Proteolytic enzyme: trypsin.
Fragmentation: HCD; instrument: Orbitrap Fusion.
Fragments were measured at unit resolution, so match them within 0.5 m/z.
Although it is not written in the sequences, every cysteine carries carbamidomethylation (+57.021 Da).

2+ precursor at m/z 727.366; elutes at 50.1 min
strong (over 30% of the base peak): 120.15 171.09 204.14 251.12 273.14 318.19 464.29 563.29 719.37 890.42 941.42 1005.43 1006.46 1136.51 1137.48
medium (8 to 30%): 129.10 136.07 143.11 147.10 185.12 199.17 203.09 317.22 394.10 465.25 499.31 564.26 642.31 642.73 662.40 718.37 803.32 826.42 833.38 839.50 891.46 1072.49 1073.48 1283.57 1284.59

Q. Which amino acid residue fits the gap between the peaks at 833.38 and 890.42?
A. gap=57.04; residue=glycine (G); residue mass=57.02

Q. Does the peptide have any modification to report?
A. Yes, namely oxidation on M11.

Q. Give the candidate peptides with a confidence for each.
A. VAFMDGNGVVM[Oxidation]LGK, near certain, 99%

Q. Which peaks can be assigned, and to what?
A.
120.15 → imm F
129.10 → y1-H2O
143.11 → a2
147.10 → y1
171.09 → b2
204.14 → y2
317.22 → y3
318.19 → b3
464.29 → y4
563.29 → y5
564.26 → b5
642.31 → y12++
662.40 → y6
718.37 → precursor-H2O++
719.37 → y7
833.38 → y8
890.42 → y9
1005.43 → y10
1006.46 → y10 isotope
1136.51 → y11
1283.57 → y12
1284.59 → y12 isotope

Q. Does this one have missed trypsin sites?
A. There are none.

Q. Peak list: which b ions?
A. b2, b3 and b5.